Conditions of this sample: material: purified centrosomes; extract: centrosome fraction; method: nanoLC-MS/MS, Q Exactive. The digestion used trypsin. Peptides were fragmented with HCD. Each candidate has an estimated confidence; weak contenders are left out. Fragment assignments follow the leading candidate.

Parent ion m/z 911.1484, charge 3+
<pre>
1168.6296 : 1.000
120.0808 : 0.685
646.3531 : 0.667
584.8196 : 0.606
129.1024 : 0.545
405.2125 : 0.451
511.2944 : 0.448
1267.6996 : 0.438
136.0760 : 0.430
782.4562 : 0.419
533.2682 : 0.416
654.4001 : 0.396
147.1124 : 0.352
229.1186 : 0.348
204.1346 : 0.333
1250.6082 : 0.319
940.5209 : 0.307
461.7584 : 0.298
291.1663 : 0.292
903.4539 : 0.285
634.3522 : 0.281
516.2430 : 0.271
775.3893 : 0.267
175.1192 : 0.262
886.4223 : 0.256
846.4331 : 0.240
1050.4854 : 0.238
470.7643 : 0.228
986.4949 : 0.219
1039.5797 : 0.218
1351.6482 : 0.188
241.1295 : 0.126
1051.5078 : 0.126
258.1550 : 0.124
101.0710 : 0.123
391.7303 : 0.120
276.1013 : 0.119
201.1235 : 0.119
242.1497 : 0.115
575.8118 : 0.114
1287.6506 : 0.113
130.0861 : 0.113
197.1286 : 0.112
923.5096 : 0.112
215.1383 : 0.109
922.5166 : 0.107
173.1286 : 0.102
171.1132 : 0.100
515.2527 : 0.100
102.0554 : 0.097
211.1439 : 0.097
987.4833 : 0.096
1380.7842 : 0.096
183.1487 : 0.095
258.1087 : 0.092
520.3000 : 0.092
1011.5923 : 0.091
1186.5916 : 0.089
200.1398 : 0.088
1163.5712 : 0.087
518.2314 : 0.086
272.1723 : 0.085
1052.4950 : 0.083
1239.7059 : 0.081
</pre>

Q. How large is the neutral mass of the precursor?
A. The m/z less the proton mass (1.00728), all multiplied by 3, is 2730.423 Da.

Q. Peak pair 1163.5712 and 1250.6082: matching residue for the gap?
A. Peak-to-peak difference 87.0370; matches serine (S), residue mass 87.0320.

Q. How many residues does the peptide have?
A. Length: 25 residues.

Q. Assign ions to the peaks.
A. y1 +K (147.1124) | y2 +G (204.1346) | y3 +S (291.1663) | y4 +N (405.2125) | y5 +Q (533.2682) | y6 +L (646.3531) | y7 +E (775.3893) | y8 +Q (903.4539) | y9 +M[Oxidation] (1050.4854) | y10 +L (1163.5712) | y11 +S (1250.6082) | y12 +T (1351.6482) | b2 +TR (258.1550) | b6 (654.4001) | b7 +Q (782.4562) | b7++ (391.7303) | b9 +GT (940.5209) | b9++ (470.7643) | b10 +V (1039.5797) | b10++ (520.3000) | b11 +E (1168.6296) | b11++ (584.8196) | b12 +V (1267.6996) | b12++ (634.3522) | b13 +L (1380.7842) | y1-H2O (129.1024) | y1-NH3 (130.0861) | y5-H2O (515.2527) | y5-NH3 (516.2430) | y8-NH3 (886.4223) | y9-CH4SO (986.4949) | y12-CH4SO (1287.6506) | b2-NH3 (241.1295) | b9-H2O (922.5166) | b9-H2O++ (461.7584) | b10-H2O++ (511.2944) | b11-H2O++ (575.8118) | a10 (1011.5923) | a12 (1239.7059) | internal TV-CO (173.1286) | internal LT-H2O (197.1286) | internal TV (201.1235) | internal LT (215.1383) | internal VE (229.1186) | internal IQ (242.1497) | internal QE (258.1087) | internal M[Oxidation]Q (276.1013) | internal LM[Oxidation]QE (518.2314) | Q immonium (101.0710) | E immonium (102.0554)

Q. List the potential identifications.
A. TRPSVIQGTVEVLTSLM[Oxidation]QELQNSGK
Estimated probability: 0.99
Not ruled out: -

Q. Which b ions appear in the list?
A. b2, b6, b7, b9, b10, b11, b12 and b13.

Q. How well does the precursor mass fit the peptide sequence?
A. The computed m/z is 911.1480; the error is therefore +0.4 ppm.